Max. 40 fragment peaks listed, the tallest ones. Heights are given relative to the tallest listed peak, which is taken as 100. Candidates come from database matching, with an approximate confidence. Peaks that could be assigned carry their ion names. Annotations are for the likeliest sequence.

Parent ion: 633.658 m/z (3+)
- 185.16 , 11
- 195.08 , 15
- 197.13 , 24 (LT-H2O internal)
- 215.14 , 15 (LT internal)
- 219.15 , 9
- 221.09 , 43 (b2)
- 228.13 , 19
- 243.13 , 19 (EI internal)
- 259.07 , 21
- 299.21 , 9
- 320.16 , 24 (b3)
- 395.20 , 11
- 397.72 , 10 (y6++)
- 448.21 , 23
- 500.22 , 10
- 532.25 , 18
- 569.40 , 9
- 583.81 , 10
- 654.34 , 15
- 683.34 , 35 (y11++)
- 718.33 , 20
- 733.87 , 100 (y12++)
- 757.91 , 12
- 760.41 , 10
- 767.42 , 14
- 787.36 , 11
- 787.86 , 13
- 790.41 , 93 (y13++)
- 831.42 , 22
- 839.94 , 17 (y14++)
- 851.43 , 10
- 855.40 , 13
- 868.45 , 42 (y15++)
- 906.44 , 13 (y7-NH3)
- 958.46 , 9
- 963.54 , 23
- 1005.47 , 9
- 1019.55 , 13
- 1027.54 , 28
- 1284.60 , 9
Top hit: YGVLTAEEIESRYNVR (0.90)
Formula: C83H131N23O28
Cleavages seen: 6 of 15
Protein match: Glutamine synthetase (glnA, Q8KCK4)
Protein positions: 561-576
Likely co-fragmented peptide: QM[Oxidation]LEIGGQPVIWHTM[Oxidation]K/3 at m/z 633.99, with y3 395.20, y4 532.25, y5 718.33, y6 831.42, y8 1027.54

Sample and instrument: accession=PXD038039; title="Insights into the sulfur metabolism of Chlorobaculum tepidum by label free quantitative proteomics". The origin of the sample is Chlorobaculum tepidum TLS. Conditions of this sample: material: whole cell lysate; time: 40 hours post incubation. Digestion of the proteins employed trypsin. Precursor fragmentation: HCD.